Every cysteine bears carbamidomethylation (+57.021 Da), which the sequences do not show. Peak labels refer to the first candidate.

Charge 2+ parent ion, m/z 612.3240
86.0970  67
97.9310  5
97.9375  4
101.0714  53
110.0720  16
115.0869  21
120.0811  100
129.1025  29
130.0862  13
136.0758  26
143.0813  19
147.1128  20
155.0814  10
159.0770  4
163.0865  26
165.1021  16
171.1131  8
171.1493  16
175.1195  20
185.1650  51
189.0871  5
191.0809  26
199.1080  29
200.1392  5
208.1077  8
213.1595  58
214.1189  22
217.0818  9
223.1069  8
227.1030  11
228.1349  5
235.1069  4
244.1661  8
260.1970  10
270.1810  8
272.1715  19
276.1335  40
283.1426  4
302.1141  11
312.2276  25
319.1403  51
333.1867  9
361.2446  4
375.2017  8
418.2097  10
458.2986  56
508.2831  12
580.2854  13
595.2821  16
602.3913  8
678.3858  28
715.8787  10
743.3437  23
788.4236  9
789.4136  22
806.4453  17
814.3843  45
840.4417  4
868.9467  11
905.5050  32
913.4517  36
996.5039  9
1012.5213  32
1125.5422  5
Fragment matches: 147.1128 (y1 +K), 260.1970 (y2 +I), 361.2446 (y3 +T), 458.2986 (y4 +P), 678.3858 (y6 +GY), 806.4453 (y7 +Q), 905.5050 (y8 +V), 191.0809 (b1 +[+43.0058]-F), 319.1403 (b2 +Q), 418.2097 (b3 +V), 129.1025 (y1-H2O), 130.0862 (y1-NH3), 788.4236 (y7-H2O), 789.4136 (y7-NH3), 508.2831 (y9-H2O^2), 302.1141 (b2-NH3), 163.0865 (a1), 171.1131 (PT-CO internal), 199.1080 (PT internal), 200.1392 (QV-CO internal), 228.1349 (QV internal), 86.0970 (imm. L/I), 101.0714 (imm. Q), 120.0811 (imm. F), 136.0758 (imm. Y)
Putative peptide: [+43.0058]-FQVQGYPTIK
Assignment confidence: strong, 85%
Also possible: none
Mods: carbamylation on the N-terminus; Formula: C57H86N14O16; Matched intensity: 51%; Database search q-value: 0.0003; Source protein: Protein disulfide-isomerase (NEMVEDRAFT_v1g118540, A7SHH5); Taxon: Nematostella vectensis; Residues the ladder does not order: G5-Y6

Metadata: Species: Nematostella vectensis. Digest: trypsin. Run on Q Exactive, fragmented with HCD.